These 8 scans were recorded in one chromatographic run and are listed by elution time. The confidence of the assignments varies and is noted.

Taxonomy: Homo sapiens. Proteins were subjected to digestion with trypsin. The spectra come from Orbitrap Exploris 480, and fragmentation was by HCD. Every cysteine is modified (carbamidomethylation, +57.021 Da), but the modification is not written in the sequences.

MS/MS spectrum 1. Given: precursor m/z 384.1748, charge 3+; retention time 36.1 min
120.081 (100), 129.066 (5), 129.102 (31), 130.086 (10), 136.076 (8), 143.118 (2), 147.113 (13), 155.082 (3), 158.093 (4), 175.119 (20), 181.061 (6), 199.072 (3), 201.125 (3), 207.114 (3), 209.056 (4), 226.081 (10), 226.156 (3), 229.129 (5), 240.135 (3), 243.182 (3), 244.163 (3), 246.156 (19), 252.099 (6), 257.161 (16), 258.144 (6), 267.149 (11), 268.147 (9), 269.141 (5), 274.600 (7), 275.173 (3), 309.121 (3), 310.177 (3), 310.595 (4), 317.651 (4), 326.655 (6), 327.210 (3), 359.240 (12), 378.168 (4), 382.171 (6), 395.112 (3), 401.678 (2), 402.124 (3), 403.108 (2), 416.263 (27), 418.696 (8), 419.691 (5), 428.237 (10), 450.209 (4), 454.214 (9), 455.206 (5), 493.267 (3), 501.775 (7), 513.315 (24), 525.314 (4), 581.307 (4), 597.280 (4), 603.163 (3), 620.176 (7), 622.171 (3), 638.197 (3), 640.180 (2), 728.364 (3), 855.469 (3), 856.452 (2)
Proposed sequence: ENAGEDPGLAR + a sodium ion in place of a proton (+21.982 Da) (site open) (90%)
Ions assigned: y1 (175.12), y2 (246.16), y3 (359.24), y4 (416.26), y5 (513.32), y5^2 (257.16), y8^2 (418.70), y9^2 (454.21), b6 (638.20), y1-NH3 (158.09), y2-NH3 (229.13), b2-H2O (226.08), parent-H2O^3 (378.17)

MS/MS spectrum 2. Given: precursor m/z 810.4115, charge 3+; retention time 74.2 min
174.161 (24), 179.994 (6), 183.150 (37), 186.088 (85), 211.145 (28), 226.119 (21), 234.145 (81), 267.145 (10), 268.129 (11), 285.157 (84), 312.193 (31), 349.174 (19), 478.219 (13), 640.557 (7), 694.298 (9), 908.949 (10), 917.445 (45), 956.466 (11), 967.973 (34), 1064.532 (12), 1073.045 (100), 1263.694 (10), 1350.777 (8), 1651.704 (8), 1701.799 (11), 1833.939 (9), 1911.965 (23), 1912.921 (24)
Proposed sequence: NAVPITPTLNREQLSTSEEN[+0.9840]SK (90%)
Modified residues: deamidation on N20; Calculated monoisotopic mass: 2428.2082 Da; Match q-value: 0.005; Order taken from the database: N1-A2, P4-I5, P7-T16, S17-E18, S21-K22
Ions assigned: y2 (234.15), y3 (349.17), y4 (478.22), y6 (694.30), y16^2 (917.45), y17^2 (967.97), y19^2 (1073.05), b2 (186.09), b3 (285.16), y16-NH3^2 (908.95), y19-NH3^2 (1064.53), b3-H2O (267.15), b3-NH3 (268.13), internal PI-CO (183.15), internal PI (211.15), internal PIT (312.19)

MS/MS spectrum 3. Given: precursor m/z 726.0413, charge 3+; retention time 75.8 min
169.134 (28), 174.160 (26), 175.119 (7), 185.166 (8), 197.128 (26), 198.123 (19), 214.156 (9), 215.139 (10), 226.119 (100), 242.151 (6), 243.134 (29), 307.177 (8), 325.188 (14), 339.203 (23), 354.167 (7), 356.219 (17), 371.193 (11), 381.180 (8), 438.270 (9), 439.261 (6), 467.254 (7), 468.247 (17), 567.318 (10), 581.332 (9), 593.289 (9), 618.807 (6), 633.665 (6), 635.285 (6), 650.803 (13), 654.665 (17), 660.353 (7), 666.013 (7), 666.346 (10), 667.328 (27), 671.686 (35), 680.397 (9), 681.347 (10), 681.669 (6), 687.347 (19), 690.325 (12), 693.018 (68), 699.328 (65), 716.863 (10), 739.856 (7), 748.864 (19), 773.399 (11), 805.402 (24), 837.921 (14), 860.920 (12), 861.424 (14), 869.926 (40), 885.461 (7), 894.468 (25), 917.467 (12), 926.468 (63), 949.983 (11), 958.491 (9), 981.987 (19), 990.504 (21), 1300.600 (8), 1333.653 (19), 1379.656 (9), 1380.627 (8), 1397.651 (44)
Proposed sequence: VPQLEIVPN[-17.0265]SAEERLHSM[+15.9949]K (65%); else anything else (35%)
Ions assigned: y3 (381.18), y11 (1300.60), y11^2 (650.80), y12 (1397.65), y12^2 (699.33), y13^2 (748.86), y14^2 (805.40), y15^2 (869.93), y16^2 (926.47), y17^2 (990.50), y18^3 (693.02), b2 (197.13), b3 (325.19), b4 (438.27), b5 (567.32), b6 (680.40), b14^2 (773.40), y10-H2O^2 (593.29), y11-CH4SO^2 (618.81), y12-CH4SO (1333.65), y12-H2O (1379.66), y12-NH3 (1380.63), y12-CH4SO^2 (667.33), y12-H2O^2 (690.33), y13-CH4SO^2 (716.86), y13-H2O^2 (739.86), y15-CH4SO^2 (837.92), y15-H2O^2 (860.92), y15-NH3^2 (861.42), y16-CH4SO^2 (894.47), y16-H2O^2 (917.47), y17-NH3^2 (981.99), b3-H2O (307.18), a2 (169.13), internal PQ-CO (198.12), internal QL-CO (214.16), internal LE-CO (215.14), internal PQ (226.12), internal QL (242.15), internal LE (243.13), internal PQL (339.20), internal LEI (356.22), internal QLE (371.19), internal PQLE (468.25), internal PQLEI (581.33)

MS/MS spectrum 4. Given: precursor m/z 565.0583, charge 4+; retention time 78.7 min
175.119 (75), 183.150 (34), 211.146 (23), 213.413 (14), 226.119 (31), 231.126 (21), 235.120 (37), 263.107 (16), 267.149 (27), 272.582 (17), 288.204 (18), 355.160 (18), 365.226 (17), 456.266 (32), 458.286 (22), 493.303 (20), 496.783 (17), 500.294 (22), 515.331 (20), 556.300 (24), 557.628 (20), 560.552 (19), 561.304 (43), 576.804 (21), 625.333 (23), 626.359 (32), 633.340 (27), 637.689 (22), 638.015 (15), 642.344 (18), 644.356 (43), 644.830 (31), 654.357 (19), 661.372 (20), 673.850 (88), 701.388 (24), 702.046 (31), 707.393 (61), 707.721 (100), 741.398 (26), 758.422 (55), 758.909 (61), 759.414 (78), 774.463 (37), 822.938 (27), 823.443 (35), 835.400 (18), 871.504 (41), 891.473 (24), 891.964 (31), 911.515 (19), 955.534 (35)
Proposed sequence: none found

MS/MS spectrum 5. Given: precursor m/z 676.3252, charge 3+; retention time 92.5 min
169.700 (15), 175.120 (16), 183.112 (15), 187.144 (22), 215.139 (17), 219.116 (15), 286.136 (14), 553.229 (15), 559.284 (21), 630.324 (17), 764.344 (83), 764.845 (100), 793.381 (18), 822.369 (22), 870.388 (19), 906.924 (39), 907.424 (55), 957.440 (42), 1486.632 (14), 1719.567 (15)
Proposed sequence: ITGLDPAGPNFEYAEAPSR plus a sodium ion in place of a proton (+21.982 Da), site not determined (40%); else anything else (60%)
Ions assigned: y1 (175.12), y5 (559.28), y6 (630.32), y7 (793.38), y14^2 (764.34), y17^2 (906.92), y18^2 (957.44), b2 (215.14), a2 (187.14), y14^2 13C (764.85), y17^2 13C (907.42)

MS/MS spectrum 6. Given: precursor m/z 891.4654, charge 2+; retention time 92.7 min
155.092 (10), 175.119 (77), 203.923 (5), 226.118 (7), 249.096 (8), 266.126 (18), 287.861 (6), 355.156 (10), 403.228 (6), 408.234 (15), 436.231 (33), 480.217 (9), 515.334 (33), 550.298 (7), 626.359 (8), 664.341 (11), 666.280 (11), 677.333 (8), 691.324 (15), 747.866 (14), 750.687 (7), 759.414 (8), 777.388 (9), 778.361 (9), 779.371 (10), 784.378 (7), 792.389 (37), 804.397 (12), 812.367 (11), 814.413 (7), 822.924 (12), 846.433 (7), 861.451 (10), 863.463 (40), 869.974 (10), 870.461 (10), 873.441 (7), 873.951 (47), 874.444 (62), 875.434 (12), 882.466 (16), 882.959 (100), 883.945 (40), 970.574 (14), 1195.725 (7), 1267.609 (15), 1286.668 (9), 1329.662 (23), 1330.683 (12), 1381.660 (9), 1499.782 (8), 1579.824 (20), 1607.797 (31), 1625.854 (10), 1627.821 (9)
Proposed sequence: HQGLPQEVLNENLLR plus a sodium ion in place of a proton (+21.982 Da), site not determined (90%)
Ions assigned: y1 (175.12), y4 (515.33), y8 (970.57), y14^2 (822.92), b2 (266.13), b4 (436.23), b7 (812.37), b11 (1267.61), b12 (1381.66), b12^2 (691.32), b13^2 (747.87), b14 (1607.80), b14^2 (804.40), y5-H2O (626.36), y11-NH3 (1329.66), y13-NH3 (1499.78), y14-NH3 (1627.82), y14-NH3^2 (814.41), b2-NH3 (249.10), a4 (408.23), a14 (1579.82), parent-H2O^2 (882.47), parent-NH3^2 (882.96), internal PQ (226.12)

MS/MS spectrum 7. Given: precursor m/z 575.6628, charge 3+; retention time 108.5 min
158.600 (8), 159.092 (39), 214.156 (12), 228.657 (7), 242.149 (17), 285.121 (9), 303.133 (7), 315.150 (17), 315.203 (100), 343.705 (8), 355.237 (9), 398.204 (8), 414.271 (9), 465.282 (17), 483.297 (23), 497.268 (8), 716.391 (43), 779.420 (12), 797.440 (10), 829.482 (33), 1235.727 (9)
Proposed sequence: QILQWQVLSNTVPAK (99%)
Modified residues: none; Calculated monoisotopic mass: 1723.9621 Da; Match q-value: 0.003; Cleavage: one end was not made by the enzyme; Order taken from the database: Q1-I2, W5-Q6, S9-T11, P13-K15
Ions assigned: y3 (315.20), y4 (414.27), y7 (716.39), y8 (829.48), b2 (242.15), b3 (355.24), b4 (483.30), b6 (797.44), b4-H2O (465.28), b6-H2O (779.42), a2 (214.16), internal SNT-H2O (285.12), internal SNT (303.13), imm W (159.09)

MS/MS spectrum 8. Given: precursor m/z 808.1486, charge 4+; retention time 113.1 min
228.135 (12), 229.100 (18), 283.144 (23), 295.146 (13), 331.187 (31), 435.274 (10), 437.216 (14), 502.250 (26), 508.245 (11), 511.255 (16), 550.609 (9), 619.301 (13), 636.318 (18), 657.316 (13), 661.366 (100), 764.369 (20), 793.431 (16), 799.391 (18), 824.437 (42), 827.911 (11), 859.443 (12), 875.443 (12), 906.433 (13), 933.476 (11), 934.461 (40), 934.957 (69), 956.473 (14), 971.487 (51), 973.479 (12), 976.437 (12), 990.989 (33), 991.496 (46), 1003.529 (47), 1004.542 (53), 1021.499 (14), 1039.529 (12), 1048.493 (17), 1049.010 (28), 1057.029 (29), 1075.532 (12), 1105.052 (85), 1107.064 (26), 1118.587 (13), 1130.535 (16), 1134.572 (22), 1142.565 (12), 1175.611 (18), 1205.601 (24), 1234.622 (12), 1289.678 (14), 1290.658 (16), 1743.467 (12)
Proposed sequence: EGIHAQQKEPMIGVNQELAYFYPELFR and a sodium ion in place of a proton (+21.982 Da), position not fixed by the fragments (90%)
Ions assigned: y3 (435.27), y5 (661.37), y5^2 (331.19), y6 (824.44), y7 (971.49), y8 (1134.57), y9 (1205.60), y12^2 (799.39), y15^2 (934.46), y16^2 (990.99), y18^2 (1105.05), b4 (437.22), b5 (508.25), b6 (636.32), b7 (764.37), b9 (1021.50), b9^2 (511.26), b19^2 (1048.49), b8-NH3 (875.44), b9-H2O^2 (502.25), internal PM (229.10), y15^2 13C (934.96), y16^2 13C (991.50)